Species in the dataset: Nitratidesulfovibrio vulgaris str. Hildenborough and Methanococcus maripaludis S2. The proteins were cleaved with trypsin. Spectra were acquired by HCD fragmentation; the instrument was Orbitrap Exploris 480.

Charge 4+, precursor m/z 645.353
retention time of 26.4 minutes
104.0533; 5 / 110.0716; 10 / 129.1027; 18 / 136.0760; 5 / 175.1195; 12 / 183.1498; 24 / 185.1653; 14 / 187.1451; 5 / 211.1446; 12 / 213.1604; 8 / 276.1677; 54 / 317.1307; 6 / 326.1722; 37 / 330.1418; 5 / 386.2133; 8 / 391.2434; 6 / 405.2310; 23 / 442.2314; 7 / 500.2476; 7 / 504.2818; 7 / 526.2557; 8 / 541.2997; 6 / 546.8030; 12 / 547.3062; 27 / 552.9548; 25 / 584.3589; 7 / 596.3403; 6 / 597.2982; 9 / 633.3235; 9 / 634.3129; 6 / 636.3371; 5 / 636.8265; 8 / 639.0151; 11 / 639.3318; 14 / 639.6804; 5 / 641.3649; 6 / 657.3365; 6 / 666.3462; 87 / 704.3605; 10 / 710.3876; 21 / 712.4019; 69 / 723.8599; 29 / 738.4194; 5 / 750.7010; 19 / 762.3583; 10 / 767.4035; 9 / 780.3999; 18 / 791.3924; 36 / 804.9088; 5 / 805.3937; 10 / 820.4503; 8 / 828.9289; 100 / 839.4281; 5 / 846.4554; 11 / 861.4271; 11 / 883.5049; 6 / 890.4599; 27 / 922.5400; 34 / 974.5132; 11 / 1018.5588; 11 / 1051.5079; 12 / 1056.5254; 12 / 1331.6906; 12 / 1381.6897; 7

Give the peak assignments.
y1: 175.1195
y2: 276.1677
y4: 504.2818
y5: 633.3235
y6: 704.3605
y7: 791.3924
y8: 890.4599
y9: 1018.5588
y12: 1331.6906
y12²⁺: 666.3462
y13²⁺: 723.8599
y14²⁺: 780.3999
y15²⁺: 828.9289
y15³⁺: 552.9548
b2: 213.1604
b6: 641.3649
b7: 712.4019
b8²⁺: 405.2310
b9: 922.5400
y12-H2O²⁺: 657.3365
a2: 185.1653
int(PL-CO): 183.1498
int(PL): 211.1446
int(PLD): 326.1722
int(PSEK): 442.2314
int(PSEKV): 541.2997

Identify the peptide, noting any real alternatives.
VLNKADAPLPLDPSEKVSAEIDTR
ID confidence: 0.99
Looks chimeric with: NAMLVQMAEQR, charge 2, m/z 645.82; its peaks: b3 317.1307, y6 762.3583, y7 861.4271, y8 974.5132